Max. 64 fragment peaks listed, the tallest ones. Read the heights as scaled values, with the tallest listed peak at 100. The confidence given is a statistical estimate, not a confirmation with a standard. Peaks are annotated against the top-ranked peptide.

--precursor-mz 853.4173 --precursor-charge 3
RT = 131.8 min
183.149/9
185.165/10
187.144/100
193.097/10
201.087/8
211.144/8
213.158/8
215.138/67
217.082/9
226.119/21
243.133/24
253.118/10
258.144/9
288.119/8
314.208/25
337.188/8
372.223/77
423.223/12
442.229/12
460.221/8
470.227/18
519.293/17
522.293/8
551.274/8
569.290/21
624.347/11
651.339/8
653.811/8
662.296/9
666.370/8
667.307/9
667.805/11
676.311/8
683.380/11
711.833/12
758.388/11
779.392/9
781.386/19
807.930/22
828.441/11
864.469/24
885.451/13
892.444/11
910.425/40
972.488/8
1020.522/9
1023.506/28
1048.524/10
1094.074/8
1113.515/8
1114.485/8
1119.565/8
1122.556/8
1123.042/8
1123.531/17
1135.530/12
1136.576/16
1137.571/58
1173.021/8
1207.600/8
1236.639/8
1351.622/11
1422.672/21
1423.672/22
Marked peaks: y3 = 372.223, y4 = 519.293, y5 = 666.370, y6 = 781.386, y7 = 910.425, y8 = 1023.506, b6 = 683.380, b8 = 885.451, b9 = 972.488, b10 = 1135.530, b12 = 1351.622, b12++ = 676.311, b13 = 1422.672, b13++ = 711.833, y2-NH3 = 258.144, y9-NH3 = 1119.565, b12-H2O++ = 667.307, internal SEA = 288.119, b12-H2O++ isotope = 667.805, b13 isotope = 1423.672
Best candidate: VSLFHVSDSYSEALLEDFFPQK, probability 99%
Modified residues: none; Formula: C119H172N26O37; Calculated monoisotopic mass: 2557.2377 Da; Error: -3.0 ppm; Bonds covered: 12 of 21; Measured neutral mass: 2557.230 Da

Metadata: The sample was obtained from Cricetulus griseus. Experimental condition: strain: CHO-K1 (monoclonal antibody producing); material: cells; medium: SFM-II; treatment: 37 °C (no shift). Enzyme: trypsin. Instrument: Orbitrap Eclipse (fragmentation by HCD).